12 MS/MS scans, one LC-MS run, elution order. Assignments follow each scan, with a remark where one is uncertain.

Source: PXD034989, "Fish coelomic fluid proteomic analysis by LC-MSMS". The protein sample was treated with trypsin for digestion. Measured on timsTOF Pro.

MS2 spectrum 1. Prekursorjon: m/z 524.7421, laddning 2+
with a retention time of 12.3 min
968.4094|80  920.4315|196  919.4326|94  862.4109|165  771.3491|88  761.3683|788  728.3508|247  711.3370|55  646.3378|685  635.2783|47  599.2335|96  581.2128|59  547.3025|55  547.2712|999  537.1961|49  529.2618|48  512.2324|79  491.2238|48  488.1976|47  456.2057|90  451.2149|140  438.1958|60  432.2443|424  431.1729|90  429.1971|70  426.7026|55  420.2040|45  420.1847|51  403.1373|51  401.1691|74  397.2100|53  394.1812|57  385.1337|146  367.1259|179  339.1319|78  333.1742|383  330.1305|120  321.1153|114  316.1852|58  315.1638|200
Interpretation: EGTDVDVEGK
Confidence: 0.99
Mods: none
Bond coverage: 7 of 9
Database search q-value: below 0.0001
Fragment annotation: 315.1638 = y3-H2O; 330.1305 = int DVD; 333.1742 = y3; 385.1337 = b4-H2O; 429.1971 = int DVDV; 431.1729 = int TDVD; 432.2443 = y4; 451.2149 = y9-H2O(2+); 529.2618 = y5-H2O; 547.2712 = y5; 599.2335 = b6-H2O; 646.3378 = y6; 761.3683 = y7; 862.4109 = y8; 919.4326 = y9

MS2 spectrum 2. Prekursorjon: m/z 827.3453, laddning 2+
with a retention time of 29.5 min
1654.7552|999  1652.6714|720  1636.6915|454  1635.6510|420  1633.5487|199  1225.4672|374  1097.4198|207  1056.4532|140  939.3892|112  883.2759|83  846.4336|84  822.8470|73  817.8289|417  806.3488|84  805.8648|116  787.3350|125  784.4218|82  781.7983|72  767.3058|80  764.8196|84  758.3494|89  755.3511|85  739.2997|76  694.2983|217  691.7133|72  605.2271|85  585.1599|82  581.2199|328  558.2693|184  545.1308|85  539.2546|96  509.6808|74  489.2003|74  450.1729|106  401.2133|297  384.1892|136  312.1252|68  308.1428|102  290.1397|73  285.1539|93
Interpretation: SGQGVQC[+57.0215]NELMC[+57.0215]DR
Confidence: 0.90
Mods: carbamidomethylation on C7 and carbamidomethylation on C12
Bond coverage: 5 of 13
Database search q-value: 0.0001
Protein match: Adhesion G protein-coupled receptor E2 isoform X1 (LOC109062737, A0A9Q9W2P5)
Fragment annotation: 285.1539 = int QGV; 312.1252 = b4-H2O; 450.1729 = y3; 539.2546 = b6-H2O; 581.2199 = y4; 694.2983 = y5; 1056.4532 = b10-NH3; 1097.4198 = y8; 1225.4672 = y9

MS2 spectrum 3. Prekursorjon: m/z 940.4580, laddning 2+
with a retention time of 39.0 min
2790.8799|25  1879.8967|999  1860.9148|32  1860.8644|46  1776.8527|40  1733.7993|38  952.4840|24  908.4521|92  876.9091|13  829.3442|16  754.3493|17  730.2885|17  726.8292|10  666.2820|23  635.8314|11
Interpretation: TETNM[+15.9949]HVVSFAYSHIK
Confidence: 0.90
Mods: oxidation on M5
Bond coverage: 4 of 15
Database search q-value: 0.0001
Fragment annotation: 635.8314 = y11-NH3(2+); 666.2820 = b6-CH4SO; 730.2885 = b6; 829.3442 = b7; 908.4521 = prec-CH4SO(2+); 952.4840 = y8; 1733.7993 = b15; 1879.8967 = prec

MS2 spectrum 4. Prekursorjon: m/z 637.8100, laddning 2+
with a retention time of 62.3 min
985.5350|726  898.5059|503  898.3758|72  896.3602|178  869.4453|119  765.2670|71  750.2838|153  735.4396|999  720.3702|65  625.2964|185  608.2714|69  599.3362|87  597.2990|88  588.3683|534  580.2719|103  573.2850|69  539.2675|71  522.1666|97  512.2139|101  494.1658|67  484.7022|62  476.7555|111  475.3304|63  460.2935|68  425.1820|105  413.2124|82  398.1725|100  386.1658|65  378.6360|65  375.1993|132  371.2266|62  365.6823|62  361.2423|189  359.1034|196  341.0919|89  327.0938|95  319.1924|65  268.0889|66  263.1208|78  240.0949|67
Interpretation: EC[+57.0215]SYFNLITK
Confidence: 0.99
Mods: carbamidomethylation on C2
Bond coverage: 6 of 9
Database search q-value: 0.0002
Fragment annotation: 359.1034 = b3-H2O; 361.2423 = y3; 375.1993 = int FNL; 398.1725 = int SYF; 425.1820 = int YFN; 512.2139 = int SYFN; 522.1666 = b4-H2O; 573.2850 = y9(2+); 588.3683 = y5; 735.4396 = y6; 896.3602 = b7-H2O; 898.5059 = y7; 985.5350 = y8

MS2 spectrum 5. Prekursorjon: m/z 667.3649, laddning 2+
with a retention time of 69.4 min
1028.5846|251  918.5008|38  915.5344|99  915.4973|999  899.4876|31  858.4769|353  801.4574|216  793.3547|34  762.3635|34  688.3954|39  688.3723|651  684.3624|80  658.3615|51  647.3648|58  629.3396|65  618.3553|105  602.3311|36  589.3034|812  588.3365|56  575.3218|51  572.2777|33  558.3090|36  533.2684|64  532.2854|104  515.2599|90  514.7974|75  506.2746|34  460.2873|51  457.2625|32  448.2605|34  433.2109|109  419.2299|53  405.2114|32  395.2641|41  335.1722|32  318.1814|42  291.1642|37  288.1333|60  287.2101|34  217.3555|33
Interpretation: ASFLGGLVGVGGSGR
Confidence: 0.99
Mods: none
Bond coverage: 9 of 14
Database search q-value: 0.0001
Fragment annotation: 288.1333 = b3-H2O; 318.1814 = int FLG; 405.2114 = int SFLG; 419.2299 = b4; 433.2109 = y5; 506.2746 = y12-NH3(2+); 514.7974 = y12(2+); 515.2599 = b6-H2O; 532.2854 = y6; 533.2684 = b6; 572.2777 = y7-NH3; 588.3365 = y13(2+); 589.3034 = y7; 658.3615 = prec-H2O(2+); 688.3723 = y8; 801.4574 = y9; 858.4769 = y10; 915.4973 = y11; 1028.5846 = y12

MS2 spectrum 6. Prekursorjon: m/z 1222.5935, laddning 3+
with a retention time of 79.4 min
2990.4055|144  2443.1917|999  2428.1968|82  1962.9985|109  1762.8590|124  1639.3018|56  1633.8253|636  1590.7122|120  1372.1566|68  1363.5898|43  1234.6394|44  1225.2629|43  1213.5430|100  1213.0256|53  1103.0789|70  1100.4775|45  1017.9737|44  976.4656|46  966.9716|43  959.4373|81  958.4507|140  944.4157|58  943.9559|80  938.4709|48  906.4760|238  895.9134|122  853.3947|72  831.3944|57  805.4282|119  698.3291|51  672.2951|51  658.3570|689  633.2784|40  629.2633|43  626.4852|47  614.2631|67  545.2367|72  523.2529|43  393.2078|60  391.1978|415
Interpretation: VDGLC[+57.0215]SPGSASSSSAVQISLEPQSSQTVTFPAVPM[+15.9949]K
Confidence: 0.90
Mods: carbamidomethylation on C5 and oxidation on M35
Bond coverage: 13 of 35
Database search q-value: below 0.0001
Fragment annotation: 391.1978 = y3; 545.2367 = b5; 614.2631 = b6-H2O; 658.3570 = y6; 805.4282 = y7; 906.4760 = y8; 938.4709 = y17(2+); 944.4157 = b10; 1100.4775 = b12-H2O; 1234.6394 = y11; 1363.5898 = b15; 1590.7122 = b17; 1633.8253 = y15; 1762.8590 = y16; 1962.9985 = y18; 2990.4055 = b30-H2O

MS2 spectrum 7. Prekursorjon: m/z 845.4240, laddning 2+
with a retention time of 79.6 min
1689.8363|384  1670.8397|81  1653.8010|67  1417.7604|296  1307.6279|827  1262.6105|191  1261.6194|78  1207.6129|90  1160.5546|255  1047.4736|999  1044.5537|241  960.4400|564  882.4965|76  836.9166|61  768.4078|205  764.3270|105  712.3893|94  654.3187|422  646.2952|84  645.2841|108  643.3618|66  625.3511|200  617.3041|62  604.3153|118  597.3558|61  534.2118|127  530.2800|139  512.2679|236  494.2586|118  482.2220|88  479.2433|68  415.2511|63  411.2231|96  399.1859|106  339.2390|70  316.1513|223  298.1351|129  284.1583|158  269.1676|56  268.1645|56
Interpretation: DLSLTISPVMVEDDR
Confidence: 0.99
Mods: none
Bond coverage: 7 of 14
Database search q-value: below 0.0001
Fragment annotation: 284.1583 = int SPV; 298.1351 = b3-H2O; 316.1513 = b3; 411.2231 = b4-H2O; 415.2511 = int LSLT; 512.2679 = b5-H2O; 530.2800 = b5; 534.2118 = y4; 625.3511 = b6-H2O; 643.3618 = b6; 712.3893 = b7-H2O; 764.3270 = y6; 836.9166 = prec-NH3(2+); 960.4400 = y8; 1047.4736 = y9; 1160.5546 = y10; 1261.6194 = y11; 1689.8363 = prec

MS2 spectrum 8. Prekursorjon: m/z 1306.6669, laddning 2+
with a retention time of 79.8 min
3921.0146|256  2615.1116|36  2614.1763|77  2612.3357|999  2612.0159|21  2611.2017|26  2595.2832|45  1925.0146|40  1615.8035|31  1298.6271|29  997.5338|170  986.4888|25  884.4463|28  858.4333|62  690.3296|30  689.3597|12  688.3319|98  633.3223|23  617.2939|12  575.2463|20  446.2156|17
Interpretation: EITC[+57.0215]LAPVIPNGYVVQPQPEYPK
Confidence: 0.90
Mods: carbamidomethylation on C4
Bond coverage: 7 of 22
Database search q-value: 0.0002
Protein match: Sushi domain-containing protein (A0A8C2G7J7)
Fragment annotation: 617.2939 = b5; 633.3223 = y5; 688.3319 = b6; 858.4333 = y7; 884.4463 = b8; 986.4888 = y8; 997.5338 = b9; 1615.8035 = y14; 1925.0146 = y17; 2612.3357 = prec

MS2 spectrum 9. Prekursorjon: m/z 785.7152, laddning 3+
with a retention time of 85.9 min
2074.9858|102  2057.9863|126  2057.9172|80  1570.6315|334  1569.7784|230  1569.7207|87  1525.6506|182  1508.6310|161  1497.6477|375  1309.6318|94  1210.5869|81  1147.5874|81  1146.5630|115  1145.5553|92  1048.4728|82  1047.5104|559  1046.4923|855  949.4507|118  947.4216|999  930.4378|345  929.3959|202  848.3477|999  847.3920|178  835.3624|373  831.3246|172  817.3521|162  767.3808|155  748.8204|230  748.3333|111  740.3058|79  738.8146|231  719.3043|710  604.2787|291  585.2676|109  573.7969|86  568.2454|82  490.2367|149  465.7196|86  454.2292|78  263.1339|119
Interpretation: YVPLDQMYSLVVVEDNSNNR
Confidence: 0.90
Mods: none
Bond coverage: 9 of 19
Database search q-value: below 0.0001
Fragment annotation: 263.1339 = b2; 454.2292 = int PLDQ; 490.2367 = y4; 585.2676 = int PLDQM; 604.2787 = y5; 719.3043 = y6; 748.3333 = int PLDQMY; 831.3246 = y7-NH3; 847.3920 = b7; 848.3477 = y7; 929.3959 = y8-H2O; 947.4216 = y8; 1046.4923 = y9; 1145.5553 = y10; 1146.5630 = y10 isotope; 1210.5869 = b10; 1309.6318 = b11; 2074.9858 = y18-H2O

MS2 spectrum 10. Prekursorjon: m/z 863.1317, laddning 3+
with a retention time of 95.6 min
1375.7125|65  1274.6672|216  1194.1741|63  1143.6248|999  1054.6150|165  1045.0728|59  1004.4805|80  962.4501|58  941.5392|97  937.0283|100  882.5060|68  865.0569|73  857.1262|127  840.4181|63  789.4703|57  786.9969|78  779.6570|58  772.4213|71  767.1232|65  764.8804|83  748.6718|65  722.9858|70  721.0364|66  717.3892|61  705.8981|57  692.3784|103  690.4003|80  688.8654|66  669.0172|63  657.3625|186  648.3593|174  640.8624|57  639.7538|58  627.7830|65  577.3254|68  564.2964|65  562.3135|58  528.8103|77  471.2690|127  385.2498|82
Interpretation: LGTDTQVILLSATMPQEVLEVTTK
Confidence: 0.90
Mods: none
Bond coverage: 9 of 23
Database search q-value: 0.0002
Fragment annotation: 577.3254 = y5; 690.4003 = y6; 789.4703 = y7; 857.1262 = prec-H2O(3+); 937.0283 = y17(2+); 941.5392 = b9; 1054.6150 = b10; 1143.6248 = y10; 1274.6672 = y11; 1375.7125 = y12

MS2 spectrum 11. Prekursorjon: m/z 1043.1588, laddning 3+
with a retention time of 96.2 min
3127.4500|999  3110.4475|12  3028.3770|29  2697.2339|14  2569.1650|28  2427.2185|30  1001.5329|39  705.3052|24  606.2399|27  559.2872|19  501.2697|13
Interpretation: VPAYQGDDGFC[+57.0215]LFESNAIAHFLSNDALR
Confidence: 0.60
Could also be: none of these [0.40]
Fragment annotation: 559.2872 = b5; 2569.1650 = y23; 2697.2339 = y24; 3028.3770 = y27; 3127.4500 = prec

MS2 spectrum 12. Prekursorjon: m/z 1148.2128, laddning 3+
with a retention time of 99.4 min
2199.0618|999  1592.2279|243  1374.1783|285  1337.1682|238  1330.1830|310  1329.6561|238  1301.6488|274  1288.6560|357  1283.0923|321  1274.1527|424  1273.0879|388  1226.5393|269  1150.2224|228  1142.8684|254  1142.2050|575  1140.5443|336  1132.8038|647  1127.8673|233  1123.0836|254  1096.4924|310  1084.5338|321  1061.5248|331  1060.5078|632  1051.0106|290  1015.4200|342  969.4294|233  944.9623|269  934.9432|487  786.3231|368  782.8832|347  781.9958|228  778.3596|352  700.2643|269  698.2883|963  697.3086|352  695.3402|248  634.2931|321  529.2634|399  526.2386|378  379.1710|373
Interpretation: VPDTPANTYISITGEEISQTVEQAISGDFM[+15.9949]GR
Confidence: 0.60
Could also be: none of these [0.40]
Fragment annotation: 379.1710 = y3; 526.2386 = y4; 634.2931 = y6-CH4SO; 695.3402 = b7; 698.2883 = y6; 778.3596 = b8-H2O; 969.4294 = y9; 1142.2050 = prec-H2O(3+); 1226.5393 = y11; 2199.0618 = b21-H2O